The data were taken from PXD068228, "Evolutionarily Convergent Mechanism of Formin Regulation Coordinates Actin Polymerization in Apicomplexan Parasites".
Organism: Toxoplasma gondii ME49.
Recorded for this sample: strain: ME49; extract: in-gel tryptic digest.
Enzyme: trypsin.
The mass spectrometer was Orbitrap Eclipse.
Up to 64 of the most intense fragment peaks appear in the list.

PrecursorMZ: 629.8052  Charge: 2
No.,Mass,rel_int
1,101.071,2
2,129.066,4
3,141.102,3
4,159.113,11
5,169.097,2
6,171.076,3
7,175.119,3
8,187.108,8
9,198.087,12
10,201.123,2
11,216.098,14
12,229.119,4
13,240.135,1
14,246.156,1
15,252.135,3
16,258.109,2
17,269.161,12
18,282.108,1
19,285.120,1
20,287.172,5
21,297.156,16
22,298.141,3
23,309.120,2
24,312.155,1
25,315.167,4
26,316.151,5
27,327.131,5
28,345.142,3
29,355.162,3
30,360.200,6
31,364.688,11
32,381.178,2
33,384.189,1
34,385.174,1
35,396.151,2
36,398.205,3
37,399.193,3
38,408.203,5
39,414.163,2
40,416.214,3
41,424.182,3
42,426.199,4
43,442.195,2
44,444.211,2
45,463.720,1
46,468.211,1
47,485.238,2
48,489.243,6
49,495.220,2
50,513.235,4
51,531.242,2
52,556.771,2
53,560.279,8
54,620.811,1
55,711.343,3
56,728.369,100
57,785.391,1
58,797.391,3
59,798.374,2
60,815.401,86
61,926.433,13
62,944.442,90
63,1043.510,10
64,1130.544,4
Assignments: 175.119 (y1 +R), 246.156 (y2 +A), 360.200 (y3 +N), 489.243 (y4 +E), 560.279 (y5 +A), 728.369 (y7 +PA), 364.688 (y7²⁺), 815.401 (y8 +S), 408.203 (y8²⁺), 944.442 (y9 +E), 1043.510 (y10 +V), 1130.544 (y11 +S), 129.066 (b2 +GA), 216.098 (b3 +S), 315.167 (b4 +V), 444.211 (b5 +E), 531.242 (b6 +S), 711.343 (y7-NH3), 797.391 (y8-H2O), 798.374 (y8-NH3), 926.433 (y9-H2O), 463.720 (y9-H2O²⁺), 556.771 (y11-H2O²⁺), 198.087 (b3-H2O), 297.156 (b4-H2O), 426.199 (b5-H2O), 513.235 (b6-H2O), 101.071 (a2), 287.172 (a4), 416.214 (a5), 141.102 (internal PA-CO), 159.113 (internal SV-CO), 169.097 (internal PA), 187.108 (internal SV), 201.123 (internal VE-CO), 229.119 (internal VE), 240.135 (internal PAA), 298.141 (internal SVE-H2O), 316.151 (internal SVE), 385.174 (internal ESPA)
Peptide call: GASVESPAAENAR [0.99]
PTMs: none | Molecular formula: C50H83N17O21 | Theoretical neutral mass: 1257.5949 Da | Error: +0.7 ppm | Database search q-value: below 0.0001 | Measured neutral mass: 1257.596 Da | Residues whose order the peaks leave open: G1-A2, P7-A8